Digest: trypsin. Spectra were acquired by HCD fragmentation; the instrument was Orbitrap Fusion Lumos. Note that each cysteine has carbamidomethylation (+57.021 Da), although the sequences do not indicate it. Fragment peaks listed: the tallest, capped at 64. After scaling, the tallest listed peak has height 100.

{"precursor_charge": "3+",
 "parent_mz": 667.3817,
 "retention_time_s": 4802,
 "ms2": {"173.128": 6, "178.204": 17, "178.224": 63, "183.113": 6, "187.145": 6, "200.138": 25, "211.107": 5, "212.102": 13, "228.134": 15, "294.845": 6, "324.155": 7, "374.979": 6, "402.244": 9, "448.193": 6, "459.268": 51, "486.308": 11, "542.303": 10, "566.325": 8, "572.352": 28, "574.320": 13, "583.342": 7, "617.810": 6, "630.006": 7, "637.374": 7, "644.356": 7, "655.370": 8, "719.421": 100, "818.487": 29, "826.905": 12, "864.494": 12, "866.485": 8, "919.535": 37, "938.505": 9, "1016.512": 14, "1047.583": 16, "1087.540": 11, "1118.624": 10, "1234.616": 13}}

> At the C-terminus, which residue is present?
Residue: arginine (R).

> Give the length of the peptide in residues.
Peptide length = 17 residues.

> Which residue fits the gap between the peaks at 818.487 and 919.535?
The separation is 101.048, consistent with threonine (T) at residue mass 101.048.

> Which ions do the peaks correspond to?
- 200.138: a2
- 211.107: b2-NH3
- 228.134: b2
- 402.244: y3
- 459.268: y4
- 566.325: b4-NH3
- 572.352: y5
- 719.421: y6
- 818.487: y7
- 864.494: b7-H2O
- 919.535: y8
- 1047.583: y9
- 1118.624: y10

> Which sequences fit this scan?
QVLK(+114.04)EGIAQTVFLGLNR, probability 99%